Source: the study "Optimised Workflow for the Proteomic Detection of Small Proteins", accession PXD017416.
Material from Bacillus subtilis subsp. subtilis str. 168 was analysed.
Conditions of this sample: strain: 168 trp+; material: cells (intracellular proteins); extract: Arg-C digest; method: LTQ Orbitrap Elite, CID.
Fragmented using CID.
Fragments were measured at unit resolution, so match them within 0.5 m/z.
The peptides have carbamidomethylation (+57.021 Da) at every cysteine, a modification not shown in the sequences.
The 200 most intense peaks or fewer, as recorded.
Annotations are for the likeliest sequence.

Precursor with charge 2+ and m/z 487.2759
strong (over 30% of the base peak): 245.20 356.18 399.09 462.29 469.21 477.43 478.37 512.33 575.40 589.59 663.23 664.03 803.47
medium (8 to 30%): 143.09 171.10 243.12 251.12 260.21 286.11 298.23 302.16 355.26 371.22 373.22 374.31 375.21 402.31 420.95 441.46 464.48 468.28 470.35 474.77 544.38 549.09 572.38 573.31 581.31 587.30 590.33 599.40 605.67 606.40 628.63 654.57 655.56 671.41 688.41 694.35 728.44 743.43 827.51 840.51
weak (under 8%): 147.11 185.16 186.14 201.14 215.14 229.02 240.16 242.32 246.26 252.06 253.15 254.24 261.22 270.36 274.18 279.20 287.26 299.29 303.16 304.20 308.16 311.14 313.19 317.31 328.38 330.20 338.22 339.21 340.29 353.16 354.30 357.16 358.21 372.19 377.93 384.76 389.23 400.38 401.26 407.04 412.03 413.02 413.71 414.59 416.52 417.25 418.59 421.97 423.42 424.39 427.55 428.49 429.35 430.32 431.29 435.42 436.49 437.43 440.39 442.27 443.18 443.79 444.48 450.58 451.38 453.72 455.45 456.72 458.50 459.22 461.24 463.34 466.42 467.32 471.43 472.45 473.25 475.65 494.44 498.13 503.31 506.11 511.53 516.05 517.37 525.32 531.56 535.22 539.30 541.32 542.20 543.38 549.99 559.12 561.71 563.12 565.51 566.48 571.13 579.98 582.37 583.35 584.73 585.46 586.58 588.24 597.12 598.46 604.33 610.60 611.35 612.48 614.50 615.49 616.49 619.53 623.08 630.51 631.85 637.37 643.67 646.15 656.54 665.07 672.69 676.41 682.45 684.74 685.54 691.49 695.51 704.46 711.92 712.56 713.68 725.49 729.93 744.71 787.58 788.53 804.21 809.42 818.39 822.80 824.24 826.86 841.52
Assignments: y1 +K 147.11 | y3 +EV 375.21 | y4 +S 462.29 | y5 +I 575.40 | y6 +L 688.41 | y7 +D 803.47 | y7^2+ 402.31 | b2 +GL 171.10 | b3 +D 286.11 | b5 +LI 512.33 | b6 +S 599.40 | b7 +E 728.44 | b8 +V 827.51 | y6-17 671.41 | b6-18 581.31 | a2 143.09 | a4 371.22 | y4 isotope 463.34 | b6-18 isotope 582.37
Proposed peptide: GLDLISEVK
Match confidence: 90%
Alternative assignments: nothing close
Mods: none; Precursor error: -12.2 ppm; Matched intensity: 27%; Bond coverage: 7 of 8; Species: Bacillus subtilis; Neutral mass: 972.537 Da; Cleavage: one end was not made by the enzyme; Residues whose order the peaks leave open: G1-L2